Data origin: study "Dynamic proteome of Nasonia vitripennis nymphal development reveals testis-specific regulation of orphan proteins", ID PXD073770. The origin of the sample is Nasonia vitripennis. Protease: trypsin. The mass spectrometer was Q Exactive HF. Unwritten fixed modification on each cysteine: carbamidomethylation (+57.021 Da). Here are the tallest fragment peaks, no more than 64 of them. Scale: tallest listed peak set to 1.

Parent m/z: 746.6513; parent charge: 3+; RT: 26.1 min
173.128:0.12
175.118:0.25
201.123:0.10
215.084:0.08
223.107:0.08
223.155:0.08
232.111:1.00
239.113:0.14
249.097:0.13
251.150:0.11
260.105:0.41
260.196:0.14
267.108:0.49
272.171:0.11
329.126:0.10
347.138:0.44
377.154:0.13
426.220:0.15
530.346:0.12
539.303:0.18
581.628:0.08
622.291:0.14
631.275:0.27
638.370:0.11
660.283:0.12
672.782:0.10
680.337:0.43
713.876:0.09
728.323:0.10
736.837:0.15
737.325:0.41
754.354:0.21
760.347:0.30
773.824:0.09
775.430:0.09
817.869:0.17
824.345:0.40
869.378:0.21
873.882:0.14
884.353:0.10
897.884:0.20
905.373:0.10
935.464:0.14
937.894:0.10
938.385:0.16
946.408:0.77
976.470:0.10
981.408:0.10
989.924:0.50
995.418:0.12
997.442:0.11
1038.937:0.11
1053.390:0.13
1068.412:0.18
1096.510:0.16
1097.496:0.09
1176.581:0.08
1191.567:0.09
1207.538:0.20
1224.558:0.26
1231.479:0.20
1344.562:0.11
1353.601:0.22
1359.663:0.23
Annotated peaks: 175.12: y1 +R; 426.22: y3 +NH; 539.30: y4 +L; 638.37: y5 +V; 775.43: y6 +H; 935.46: y7 +C; 1191.57: y10 +GAQ; 1359.66: y12 +PA; 680.34: y12^2+; 760.35: y13^2+ +C; 817.87: y14^2+ +D; 897.88: y15^2+ +C; 946.41: y16^2+ +P; 631.28: y16^3+; 989.92: y17^2+ +S; 660.28: y17^3+; 260.11: b2 +CV; 347.14: b3 +S; 937.89: y16-17^2+; 981.41: y17-17^2+; 329.13: b3-18; 232.11: a2
Best match: CVSPCDCPAGAQCHVLNHR
Confidence: firm, 99%
Not ruled out: none found
Modified residues: only the fixed ones
Chemical formula: C88H140N32O29S4
Mass error: -1.2 ppm
Matched intensity: 49%
Cleavages seen: 13 of 18
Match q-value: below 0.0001
Protein: Dumpy (A0A7M7QVF9)
Organism: Nasonia vitripennis
Stretches of unproven order: C1-V2, P8-A9, G10-Q12, N17-H18
Looks chimeric with: HEQNIDCGGGYIK, 2+, precursor 745.84. Ions: 260.20: y2; 267.11: b2; 622.29: b5; 754.35: y7; 869.38: y8; 1068.41: b10; 1096.51: y10; 1224.56: y11; 1231.48: b11; 1344.56: b12; 1353.60: y12